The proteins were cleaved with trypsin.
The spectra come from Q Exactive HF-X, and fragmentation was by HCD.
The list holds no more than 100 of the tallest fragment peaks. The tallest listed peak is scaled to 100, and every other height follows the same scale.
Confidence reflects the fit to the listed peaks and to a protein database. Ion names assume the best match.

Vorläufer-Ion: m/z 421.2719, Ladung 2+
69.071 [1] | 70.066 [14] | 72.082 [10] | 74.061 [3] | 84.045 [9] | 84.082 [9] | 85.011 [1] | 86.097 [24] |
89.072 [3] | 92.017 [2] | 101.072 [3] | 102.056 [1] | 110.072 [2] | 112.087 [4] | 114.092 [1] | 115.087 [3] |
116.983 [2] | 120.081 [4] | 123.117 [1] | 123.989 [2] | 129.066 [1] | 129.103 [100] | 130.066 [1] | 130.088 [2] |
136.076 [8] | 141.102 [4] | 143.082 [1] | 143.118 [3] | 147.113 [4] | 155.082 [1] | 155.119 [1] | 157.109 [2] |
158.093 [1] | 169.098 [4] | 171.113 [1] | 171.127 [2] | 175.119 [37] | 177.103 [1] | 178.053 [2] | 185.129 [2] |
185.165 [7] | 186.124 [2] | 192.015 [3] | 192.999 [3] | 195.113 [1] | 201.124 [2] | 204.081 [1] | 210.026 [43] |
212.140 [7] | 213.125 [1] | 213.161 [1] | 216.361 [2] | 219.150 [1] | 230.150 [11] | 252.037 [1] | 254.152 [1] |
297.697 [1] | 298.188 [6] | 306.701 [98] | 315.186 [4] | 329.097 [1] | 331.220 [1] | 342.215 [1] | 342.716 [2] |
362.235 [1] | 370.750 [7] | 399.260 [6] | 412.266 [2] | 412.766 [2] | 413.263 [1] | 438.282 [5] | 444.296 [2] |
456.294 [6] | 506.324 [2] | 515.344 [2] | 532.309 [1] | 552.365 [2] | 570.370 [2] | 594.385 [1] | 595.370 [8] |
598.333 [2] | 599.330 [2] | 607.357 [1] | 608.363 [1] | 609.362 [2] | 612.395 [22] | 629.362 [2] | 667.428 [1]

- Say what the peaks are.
  y1 +R at 175.119, y2 +R at 331.220, y4 +AI at 515.344, y5 +P at 612.395, y5^2+ at 306.701, y6^2+ +K at 370.750, b2 +TK at 230.150, b6 at 667.428, y1-H2O at 157.109, y1-NH3 at 158.093, y5-NH3 at 595.370, y5-NH3^2+ at 298.188, y6-NH3^2+ at 362.235, b2-H2O at 212.140, b2-NH3 at 213.125, a1 at 74.061, precursor-H2O^2+ at 412.266, internal PA-CO at 141.102, internal PA at 169.098, internal AI at 185.129, internal PAIR at 438.282, Imm-P at 70.066, Imm-K-NH3 at 84.082, Imm-L/I at 86.097, Imm-R-NH3 at 112.087

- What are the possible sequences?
  TKPAIRR
Confidence: 99%
Other contenders: -

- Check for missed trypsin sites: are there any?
  The sequence shows 1: after R6.

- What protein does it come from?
  Histone H4 (Esi_0442_0011, D7G188), residues 34 to 40 (not unique: other genes encoding it, 1).